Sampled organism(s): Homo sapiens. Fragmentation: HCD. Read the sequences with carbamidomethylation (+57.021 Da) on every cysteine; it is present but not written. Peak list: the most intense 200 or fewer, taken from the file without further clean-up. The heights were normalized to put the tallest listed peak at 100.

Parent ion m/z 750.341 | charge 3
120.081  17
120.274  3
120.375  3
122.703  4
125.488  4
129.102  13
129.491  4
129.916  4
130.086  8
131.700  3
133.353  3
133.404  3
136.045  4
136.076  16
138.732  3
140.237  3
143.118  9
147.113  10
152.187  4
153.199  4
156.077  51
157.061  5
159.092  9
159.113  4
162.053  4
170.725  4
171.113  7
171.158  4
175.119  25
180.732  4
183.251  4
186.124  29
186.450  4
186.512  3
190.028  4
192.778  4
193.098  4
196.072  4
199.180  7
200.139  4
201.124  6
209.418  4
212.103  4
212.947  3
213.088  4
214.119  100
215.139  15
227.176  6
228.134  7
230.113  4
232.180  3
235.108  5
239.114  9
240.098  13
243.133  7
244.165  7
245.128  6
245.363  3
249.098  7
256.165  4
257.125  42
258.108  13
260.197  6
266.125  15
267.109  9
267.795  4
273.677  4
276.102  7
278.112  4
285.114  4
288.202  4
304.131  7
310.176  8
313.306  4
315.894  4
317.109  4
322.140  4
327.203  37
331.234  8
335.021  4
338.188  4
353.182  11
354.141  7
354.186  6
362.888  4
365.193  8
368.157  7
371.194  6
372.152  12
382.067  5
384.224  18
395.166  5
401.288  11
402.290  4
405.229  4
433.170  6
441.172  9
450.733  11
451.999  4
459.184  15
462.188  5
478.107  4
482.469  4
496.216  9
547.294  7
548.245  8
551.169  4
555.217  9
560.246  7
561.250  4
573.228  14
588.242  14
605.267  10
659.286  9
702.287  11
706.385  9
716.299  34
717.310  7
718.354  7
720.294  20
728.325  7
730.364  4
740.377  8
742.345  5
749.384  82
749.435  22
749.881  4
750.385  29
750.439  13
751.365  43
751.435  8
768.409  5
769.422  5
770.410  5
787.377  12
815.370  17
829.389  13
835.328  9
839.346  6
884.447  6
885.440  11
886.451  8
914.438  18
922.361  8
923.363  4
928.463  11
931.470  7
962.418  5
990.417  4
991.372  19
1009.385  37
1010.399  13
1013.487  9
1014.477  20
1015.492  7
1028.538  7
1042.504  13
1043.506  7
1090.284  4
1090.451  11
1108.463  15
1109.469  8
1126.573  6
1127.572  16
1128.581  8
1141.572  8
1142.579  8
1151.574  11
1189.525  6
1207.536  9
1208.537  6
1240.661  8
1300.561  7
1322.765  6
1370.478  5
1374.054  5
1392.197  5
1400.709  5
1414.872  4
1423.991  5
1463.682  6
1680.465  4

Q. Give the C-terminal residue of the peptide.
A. Histidine, H.

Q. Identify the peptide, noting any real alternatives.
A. (+43.01)-GILGYTEHQVVSSDFNSDTH
Est. probability: 99%

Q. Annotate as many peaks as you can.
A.
214.119 b2
156.077 y1
257.125 y2
1009.385 y9
327.203 b3
186.124 a2
720.294 y6
991.372 y9-H2O
384.224 b4
914.438 b8
120.081 Imm-F
136.076 Imm-Y
459.184 y4
266.125 HQ internal
1108.463 y10
573.228 y5
1042.504 b9
372.152 y3
702.287 y6-H2O
1090.451 y10-H2O
835.328 y7
267.109 EH internal
441.172 y4-H2O
496.216 TEHQ internal
555.217 y5-H2O
659.286 y12-H2O²⁺
1207.536 y11
239.114 y2-H2O
143.118 LG-CO internal
1141.572 b10
1142.579 b10 isotope
922.361 y8
1109.469 y10 isotope
365.193 HQV internal
199.180 IL-CO internal
354.141 y3-H2O
171.113 LG internal
547.294 b5
1043.506 b9 isotope
228.134 QV internal
368.157 TEH internal
728.325 y13-NH3²⁺
304.131 GYT-H2O internal
249.098 EH-H2O internal
227.176 IL internal
1189.525 y11-H2O
1208.537 y11 isotope
395.166 EHQ internal
278.112 y5-H2O²⁺
317.109 NSD internal
923.363 y8 isotope
322.140 GYT internal
200.139 QV-CO internal

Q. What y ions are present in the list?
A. y1, y2, y3, y4, y5, y6, y7, y8, y9, y10 and y11.

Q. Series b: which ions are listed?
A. b2, b3, b4, b5, b8, b9 and b10.

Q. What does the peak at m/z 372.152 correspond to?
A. The peak at m/z 372.152 belongs to y3, i.e. the last 3 residues (DTH), charge 1+.